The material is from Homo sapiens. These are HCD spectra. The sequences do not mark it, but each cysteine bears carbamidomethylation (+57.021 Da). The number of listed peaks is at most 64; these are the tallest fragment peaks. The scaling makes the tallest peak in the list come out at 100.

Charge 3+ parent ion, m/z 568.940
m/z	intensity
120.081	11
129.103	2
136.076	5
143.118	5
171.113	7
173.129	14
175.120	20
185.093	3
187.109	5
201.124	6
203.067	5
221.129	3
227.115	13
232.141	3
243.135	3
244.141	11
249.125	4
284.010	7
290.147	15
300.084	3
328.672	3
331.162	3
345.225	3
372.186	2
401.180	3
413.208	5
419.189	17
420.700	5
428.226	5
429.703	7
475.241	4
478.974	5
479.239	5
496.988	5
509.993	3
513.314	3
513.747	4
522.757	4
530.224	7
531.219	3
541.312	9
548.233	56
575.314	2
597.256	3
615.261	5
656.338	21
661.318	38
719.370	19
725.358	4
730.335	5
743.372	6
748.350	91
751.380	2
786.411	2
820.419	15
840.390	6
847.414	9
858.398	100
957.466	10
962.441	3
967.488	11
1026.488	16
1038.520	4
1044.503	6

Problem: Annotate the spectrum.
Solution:
b8: 858.40
y6: 748.35
y4: 548.23
y5: 661.32
b6: 656.34
y1: 175.12
y3: 419.19
b10-H2O: 1026.49
y2: 290.15
internal SL-CO: 173.13
b2-NH3: 227.12
b2: 244.14
b9: 957.47
b5: 541.31
y7: 847.41
y4-H2O: 530.22
b8²⁺: 429.70
b10: 1044.50
b7: 743.37
internal SL: 201.12
b8-H2O: 840.39
internal VS: 187.11
internal DS: 203.07
b9²⁺: 479.24
y6-H2O: 730.34
internal PSLDSD: 615.26
internal PSLD: 413.21
b4: 428.23
b8-H2O²⁺: 420.70
b10²⁺: 522.76
b10-H2O²⁺: 513.75
b7-H2O: 725.36
b6²⁺: 328.67
internal PS: 185.09
y8: 962.44
a5: 513.31
y5²⁺: 331.16
internal LE: 243.14
y3-H2O: 401.18
b7²⁺: 372.19

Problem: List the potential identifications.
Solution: SRPSLDSDVSLEEDR [confident, 99%]

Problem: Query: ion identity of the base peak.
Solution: The peak at m/z 858.398 is assigned to b8, which represents the first 8 residues (SRPSLDSD), charge 1+.

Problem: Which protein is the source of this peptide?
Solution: Voltage-dependent L-type calcium channel subunit beta-3 (CACNB3, P54284), residues 23 to 37.

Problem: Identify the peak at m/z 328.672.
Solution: m/z 328.672 is labelled b6²⁺, which refers to the first 6 residues (SRPSLD), charge 2+.